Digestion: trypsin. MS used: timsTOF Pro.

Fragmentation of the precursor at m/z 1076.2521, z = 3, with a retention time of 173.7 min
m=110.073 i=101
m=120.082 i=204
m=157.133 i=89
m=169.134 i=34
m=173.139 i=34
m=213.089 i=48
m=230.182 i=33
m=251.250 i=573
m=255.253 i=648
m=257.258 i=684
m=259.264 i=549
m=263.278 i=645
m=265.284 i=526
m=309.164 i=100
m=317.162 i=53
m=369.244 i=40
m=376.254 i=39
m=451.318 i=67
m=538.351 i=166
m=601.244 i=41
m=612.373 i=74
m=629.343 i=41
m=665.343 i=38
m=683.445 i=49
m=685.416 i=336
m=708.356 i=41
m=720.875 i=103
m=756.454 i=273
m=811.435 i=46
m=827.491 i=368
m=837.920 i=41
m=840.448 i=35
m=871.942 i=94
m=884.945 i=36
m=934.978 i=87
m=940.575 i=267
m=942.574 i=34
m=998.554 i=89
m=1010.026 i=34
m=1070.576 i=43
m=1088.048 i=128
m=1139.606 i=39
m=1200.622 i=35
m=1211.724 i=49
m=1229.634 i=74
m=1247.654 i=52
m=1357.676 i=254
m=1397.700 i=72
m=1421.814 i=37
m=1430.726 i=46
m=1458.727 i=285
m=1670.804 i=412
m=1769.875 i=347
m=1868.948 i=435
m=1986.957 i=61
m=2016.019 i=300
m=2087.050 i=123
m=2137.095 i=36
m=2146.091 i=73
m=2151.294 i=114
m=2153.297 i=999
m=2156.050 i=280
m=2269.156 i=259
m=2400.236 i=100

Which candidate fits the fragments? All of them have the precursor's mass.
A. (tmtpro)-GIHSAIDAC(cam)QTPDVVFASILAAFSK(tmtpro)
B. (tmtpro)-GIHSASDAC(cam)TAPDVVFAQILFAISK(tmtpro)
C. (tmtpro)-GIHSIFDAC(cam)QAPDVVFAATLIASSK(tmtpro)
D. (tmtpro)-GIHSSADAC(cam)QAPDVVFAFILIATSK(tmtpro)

A, i.e. (tmtpro)-GIHSAIDAC(cam)QTPDVVFASILAAFSK(tmtpro).

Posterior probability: 0.99
Fragment ions: 451.32 y1; 538.35 y2; 685.42 y3; 756.45 y4; 827.49 y5; 940.58 y6; 1211.72 y9; 612.37 b3; 998.55 b7; 1229.63 b9; 1357.68 b10; 1458.73 b11; 1670.80 b13; 1769.88 b14; 1868.95 b15; 934.98 b15(2+); 2016.02 b16; 2087.05 b17; 2400.24 b20; 1200.62 b20(2+); 2156.05 b18-18; 2269.16 b19-18; 1430.73 a11; 1070.58 prec-17(3+); 110.07 Imm-H; 120.08 Imm-F